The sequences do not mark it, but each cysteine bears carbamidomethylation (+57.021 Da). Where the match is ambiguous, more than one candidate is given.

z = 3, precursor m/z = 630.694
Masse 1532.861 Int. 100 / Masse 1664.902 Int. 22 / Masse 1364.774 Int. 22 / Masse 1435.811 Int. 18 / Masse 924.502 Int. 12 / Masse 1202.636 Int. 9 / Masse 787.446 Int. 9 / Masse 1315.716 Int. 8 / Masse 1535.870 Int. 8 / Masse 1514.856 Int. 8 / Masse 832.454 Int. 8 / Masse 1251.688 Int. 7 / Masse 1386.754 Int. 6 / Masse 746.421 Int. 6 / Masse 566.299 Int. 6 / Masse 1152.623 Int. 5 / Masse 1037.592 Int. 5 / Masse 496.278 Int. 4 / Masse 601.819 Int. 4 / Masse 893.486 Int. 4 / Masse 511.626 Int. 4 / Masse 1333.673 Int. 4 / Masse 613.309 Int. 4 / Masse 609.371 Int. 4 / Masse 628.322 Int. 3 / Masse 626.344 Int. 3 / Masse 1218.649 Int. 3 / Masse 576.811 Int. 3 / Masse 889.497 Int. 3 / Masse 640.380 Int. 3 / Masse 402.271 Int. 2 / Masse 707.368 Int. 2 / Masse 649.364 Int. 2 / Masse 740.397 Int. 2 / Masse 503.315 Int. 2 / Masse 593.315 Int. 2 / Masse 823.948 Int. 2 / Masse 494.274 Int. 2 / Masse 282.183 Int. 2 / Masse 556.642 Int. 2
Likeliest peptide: LLMPALVDLHFHTAIAK (prob. 0.99)
Chemical formula: C89H144N22O21S; Monoisotopic mass: 1889.0597 Da; Matched intensity: 67%; Backbone bonds with an ion: 12 of 16; Neutral mass: 1889.060 Da
Peaks accounted for: y4+ at 402.271, y5+ at 503.315, y6+ at 640.380, y7+ at 787.446, y8+ at 924.502, y9+ at 1037.592, y10+ at 1152.623, y10++ at 576.811, y11+ at 1251.688, y11++ at 626.344, y12+ at 1364.774, y13+ at 1435.811, y14+ at 1532.861, y14+++ at 511.626, y15++ at 832.454, y14-H2O+ at 1514.856, y15-NH3++ at 823.948, internal-PAL at 282.183, internal-PALVD at 496.278

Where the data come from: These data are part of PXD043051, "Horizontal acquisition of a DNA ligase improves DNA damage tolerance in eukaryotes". Species sampled: Adineta vaga. Sample details: material: whole animal soluble protein extract. Enzyme: trypsin. These spectra were measured on timsTOF Pro.